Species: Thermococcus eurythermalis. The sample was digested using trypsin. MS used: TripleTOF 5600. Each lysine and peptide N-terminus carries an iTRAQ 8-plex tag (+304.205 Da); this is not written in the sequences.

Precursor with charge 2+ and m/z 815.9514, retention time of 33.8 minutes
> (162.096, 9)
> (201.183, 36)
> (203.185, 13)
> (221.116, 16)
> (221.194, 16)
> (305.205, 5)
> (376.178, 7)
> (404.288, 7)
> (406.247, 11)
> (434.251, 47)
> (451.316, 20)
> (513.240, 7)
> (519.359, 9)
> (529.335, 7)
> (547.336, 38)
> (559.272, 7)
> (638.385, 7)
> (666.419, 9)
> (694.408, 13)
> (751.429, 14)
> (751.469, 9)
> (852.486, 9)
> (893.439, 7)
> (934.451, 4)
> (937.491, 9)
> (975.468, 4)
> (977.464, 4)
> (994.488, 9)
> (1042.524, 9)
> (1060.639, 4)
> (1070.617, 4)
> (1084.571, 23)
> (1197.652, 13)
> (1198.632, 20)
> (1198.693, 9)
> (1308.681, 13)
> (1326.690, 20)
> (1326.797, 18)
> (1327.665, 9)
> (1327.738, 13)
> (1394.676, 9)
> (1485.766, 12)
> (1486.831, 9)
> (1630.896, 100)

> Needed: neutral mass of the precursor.
In daltons, 1629.888, from (m/z − 1.00728) × 2.

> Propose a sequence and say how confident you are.
ELFGENWK
Confidence in the match: 0.99

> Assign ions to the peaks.
mz,ion
406.247,a1
434.251,b1
451.316,y1
529.335,b2-H2O
547.336,b2
666.419,a3
694.408,b3
751.429,b4
937.491,y5
977.464,b6-NH3
994.488,b6
1084.571,y6
1197.652,y7
1630.896,parent